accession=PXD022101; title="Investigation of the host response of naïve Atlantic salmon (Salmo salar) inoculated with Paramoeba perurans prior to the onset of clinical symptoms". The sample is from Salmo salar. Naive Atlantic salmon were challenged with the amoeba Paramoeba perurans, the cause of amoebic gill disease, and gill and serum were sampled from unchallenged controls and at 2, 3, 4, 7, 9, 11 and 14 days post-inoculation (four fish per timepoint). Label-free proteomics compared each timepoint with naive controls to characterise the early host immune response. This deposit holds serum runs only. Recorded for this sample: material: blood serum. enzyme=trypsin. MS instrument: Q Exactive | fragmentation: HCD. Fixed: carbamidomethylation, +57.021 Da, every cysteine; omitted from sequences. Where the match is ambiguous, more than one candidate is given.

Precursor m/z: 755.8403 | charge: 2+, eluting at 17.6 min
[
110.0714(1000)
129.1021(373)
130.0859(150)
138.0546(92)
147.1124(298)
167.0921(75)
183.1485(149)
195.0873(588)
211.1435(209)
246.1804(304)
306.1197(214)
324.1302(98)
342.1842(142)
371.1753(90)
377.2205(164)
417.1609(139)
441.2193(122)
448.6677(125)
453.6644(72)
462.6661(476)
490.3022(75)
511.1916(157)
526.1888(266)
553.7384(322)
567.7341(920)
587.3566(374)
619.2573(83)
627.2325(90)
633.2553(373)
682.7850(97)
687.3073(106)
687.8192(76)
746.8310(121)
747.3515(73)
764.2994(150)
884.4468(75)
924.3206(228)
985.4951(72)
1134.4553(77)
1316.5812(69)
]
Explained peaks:
147.11: y1 +K
246.18: y2 +V
377.22: y3 +M
490.30: y4 +L
587.36: y5 +P
884.45: y7 +HC
985.50: y8 +T
1316.58: y11 +ESD
687.31: y12++ +G
195.09: b2 +HG
324.13: b3 +E
526.19: b5 +SD
627.23: b6 +T
764.30: b7 +H
924.32: b8 +C
462.67: b8++
511.19: b9++ +P
1134.46: b10 +L
567.73: b10++
633.26: b11++ +M
682.79: b12++ +V
129.10: y1-H2O
130.09: y1-NH3
306.12: b3-H2O
453.66: b8-H2O++
167.09: a2
746.83: precursor-H2O++
183.15: PL-CO internal
211.14: PL internal
342.18: PLM internal
371.18: CPL internal
110.07: H immonium
Assignment: HGESDTHCPLMVK
Estimated probability: 99%
Formula: C62H99N19O21S2; Intensity explained: 88%; Backbone bonds with an ion: 11 of 12; Protein match: Transthyretin (ttr, A0A1S3KJI0); Position in protein: 25-37; Measured neutral mass: 1509.666 Da; Stretches of unproven order: S4-D5